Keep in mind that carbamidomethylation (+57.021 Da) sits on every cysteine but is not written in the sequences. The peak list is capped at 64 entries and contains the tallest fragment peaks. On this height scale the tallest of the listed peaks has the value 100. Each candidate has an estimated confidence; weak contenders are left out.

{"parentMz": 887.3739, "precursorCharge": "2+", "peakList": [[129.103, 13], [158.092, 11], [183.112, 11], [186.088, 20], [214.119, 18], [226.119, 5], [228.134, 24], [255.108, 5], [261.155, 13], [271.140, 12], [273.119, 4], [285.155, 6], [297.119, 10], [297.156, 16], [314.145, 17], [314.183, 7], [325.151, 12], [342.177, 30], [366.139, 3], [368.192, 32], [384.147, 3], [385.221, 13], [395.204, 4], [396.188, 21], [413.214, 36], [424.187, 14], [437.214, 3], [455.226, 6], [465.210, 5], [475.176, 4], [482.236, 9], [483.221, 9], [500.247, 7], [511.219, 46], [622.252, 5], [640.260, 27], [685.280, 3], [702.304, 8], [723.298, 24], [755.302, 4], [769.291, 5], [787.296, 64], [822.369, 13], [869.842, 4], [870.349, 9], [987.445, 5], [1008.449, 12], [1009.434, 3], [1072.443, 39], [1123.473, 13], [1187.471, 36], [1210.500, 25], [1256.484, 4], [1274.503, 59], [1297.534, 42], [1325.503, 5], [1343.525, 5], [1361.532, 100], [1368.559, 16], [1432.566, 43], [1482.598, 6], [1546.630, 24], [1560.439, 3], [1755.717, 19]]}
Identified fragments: y2 (261.155), y3 (424.187), y4 (511.219), y5 (640.260), y6 (787.296), y8 (1072.443), y9 (1187.471), y10 (1274.503), y11 (1361.532), y12 (1432.566), b3 (228.134), b4 (342.177), b5 (413.214), b6 (500.247), b8 (702.304), b10 (987.445), y1-H2O (129.103), y5-H2O (622.252), y6-CH4SO (723.298), y6-H2O (769.291), y7-CH4SO (822.369), y8-CH4SO (1008.449), y9-CH4SO (1123.473), y10-CH4SO (1210.500), y10-H2O (1256.484), y11-CH4SO (1297.534), y11-H2O (1343.525), b4-NH3 (325.151), b5-H2O (395.204), b5-NH3 (396.188), b6-H2O (482.236), b6-NH3 (483.221), b8-NH3 (685.280), a4 (314.183), a5 (385.221), internal-NA-CO (158.092), internal-NA (186.088), internal-VN (214.119), internal-NAS-H2O (255.108), internal-GVN (271.140), internal-NAS (273.119), internal-VNA (285.155)
Interpretation: AGVNASSDWVM(ox)ESM(diox)NK
Reliability: very likely
Other candidates: none close
Mods: oxidation on M11 and dioxidation on M14
Mass error: -0.7 ppm
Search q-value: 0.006
Measured neutral mass: 1772.733 Da

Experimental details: Material from Arabidopsis thaliana was analysed. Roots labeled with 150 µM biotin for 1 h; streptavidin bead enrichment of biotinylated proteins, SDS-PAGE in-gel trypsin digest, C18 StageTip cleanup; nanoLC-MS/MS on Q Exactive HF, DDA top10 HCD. Proteins were subjected to digestion with trypsin. Instrument | Q Exactive HF. Note that fragments of known charge are reported as if singly charged.